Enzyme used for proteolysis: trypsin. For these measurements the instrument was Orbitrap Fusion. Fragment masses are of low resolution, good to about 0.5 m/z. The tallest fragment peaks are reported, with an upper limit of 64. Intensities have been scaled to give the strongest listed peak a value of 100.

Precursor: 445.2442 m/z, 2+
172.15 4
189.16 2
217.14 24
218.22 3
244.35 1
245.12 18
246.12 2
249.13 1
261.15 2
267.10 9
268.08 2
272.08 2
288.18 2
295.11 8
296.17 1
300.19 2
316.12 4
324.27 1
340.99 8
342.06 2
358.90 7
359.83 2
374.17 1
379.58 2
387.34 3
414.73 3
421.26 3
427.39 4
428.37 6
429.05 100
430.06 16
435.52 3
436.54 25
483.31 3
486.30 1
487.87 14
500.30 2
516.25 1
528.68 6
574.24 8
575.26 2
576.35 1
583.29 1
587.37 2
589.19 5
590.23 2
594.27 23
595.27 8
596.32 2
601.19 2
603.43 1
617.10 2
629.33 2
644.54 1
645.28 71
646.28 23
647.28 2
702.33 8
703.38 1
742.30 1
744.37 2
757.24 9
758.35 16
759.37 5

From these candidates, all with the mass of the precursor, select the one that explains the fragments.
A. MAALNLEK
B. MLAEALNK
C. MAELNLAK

B, MLAEALNK. b and y ions matched to peaks: 3 for A, 10 for B and 3 for C.

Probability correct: 0.95
Peak identities:
645.28  y6
217.14  a2
646.28  y6 13C
245.12  b2
758.35  y7
574.24  y5
759.37  y7 13C
316.12  b3
575.26  y5 13C
261.15  y2